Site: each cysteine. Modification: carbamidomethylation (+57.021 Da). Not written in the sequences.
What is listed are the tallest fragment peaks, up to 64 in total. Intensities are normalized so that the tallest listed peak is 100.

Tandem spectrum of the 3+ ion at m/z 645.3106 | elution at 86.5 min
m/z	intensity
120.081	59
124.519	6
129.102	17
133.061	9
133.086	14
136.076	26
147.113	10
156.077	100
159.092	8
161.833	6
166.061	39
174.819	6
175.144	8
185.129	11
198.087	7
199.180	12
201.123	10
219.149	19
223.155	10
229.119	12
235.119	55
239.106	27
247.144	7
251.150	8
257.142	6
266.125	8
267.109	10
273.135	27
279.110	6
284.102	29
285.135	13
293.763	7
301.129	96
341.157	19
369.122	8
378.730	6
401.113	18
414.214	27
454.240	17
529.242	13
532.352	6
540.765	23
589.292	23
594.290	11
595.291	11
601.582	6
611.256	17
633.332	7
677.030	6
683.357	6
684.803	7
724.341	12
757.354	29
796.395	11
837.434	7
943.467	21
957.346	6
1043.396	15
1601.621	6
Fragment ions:
156.077  y1 +H
341.157  y3 +GQ
454.240  y4 +L
796.395  y7 +NDI
943.467  y8 +F
540.765  y9²⁺ +H
589.292  y10²⁺ +P
301.129  b2 +YH
414.214  b3 +I
529.242  b4 +D
757.354  b6 +LD
266.125  y2-H2O
267.109  y2-NH3
273.135  a2
201.123  ID-CO internal
223.155  HI-CO internal
229.119  ID internal
235.119  PH internal
251.150  HI internal
257.142  HF-CO internal
285.135  HF internal
611.256  PHFND internal
724.341  PHFNDI internal
120.081  immonium F
136.076  immonium Y
Likeliest peptide: YHIDLDPHFNDILGQH (prob. 99%)
Modifications: none; Elemental formula: C88H124N24O26; Mass error: -1.0 ppm; Intensity explained: 63%; Bond coverage: 10 of 15; Taxon: Homo sapiens; Measured neutral mass: 1932.910 Da; Cleavage: one end was not made by the enzyme; Stretches of unproven order: Y1-H2, L5-D6, N10-I12, G14-Q15

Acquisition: Taxon: Homo sapiens. Sample conditions: strain: SMS-CTR; material: rhabdomyosarcoma cell line; genotype: HRAS Q61K mutant; extract: multiplexed kinase inhibitor bead enrichment. The peptides come from proteins digested with trypsin. Instrument: Q Exactive HF, HCD.